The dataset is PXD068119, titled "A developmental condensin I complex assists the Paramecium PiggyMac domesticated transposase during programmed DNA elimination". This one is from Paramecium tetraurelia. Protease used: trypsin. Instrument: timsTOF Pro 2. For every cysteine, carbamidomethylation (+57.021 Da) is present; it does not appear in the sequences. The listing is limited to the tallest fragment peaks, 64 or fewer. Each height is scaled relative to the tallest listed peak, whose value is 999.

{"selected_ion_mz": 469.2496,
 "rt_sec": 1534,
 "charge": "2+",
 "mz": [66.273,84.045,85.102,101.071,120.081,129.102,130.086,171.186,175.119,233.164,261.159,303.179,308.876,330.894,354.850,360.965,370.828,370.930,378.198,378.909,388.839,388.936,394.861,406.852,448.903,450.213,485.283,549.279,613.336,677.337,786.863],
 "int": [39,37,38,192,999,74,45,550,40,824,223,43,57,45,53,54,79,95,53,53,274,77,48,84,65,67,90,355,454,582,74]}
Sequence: FLQVM(ox)QR
Reliability: 0.99
Formula: C41H68N12O11S
Precursor error: -0.5 ppm
Bonds covered: 5 of 6
Fragment ions: Q-17 immonium (84.05) | Q immonium (101.07) | F immonium (120.08) | y_1 (175.12) | a_2 (233.16) | b_2 (261.16) | y_2 (303.18) | y_3 (450.21) | y_4-64 (485.28) | y_4 (549.28) | y_5-64 (613.34) | y_5 (677.34)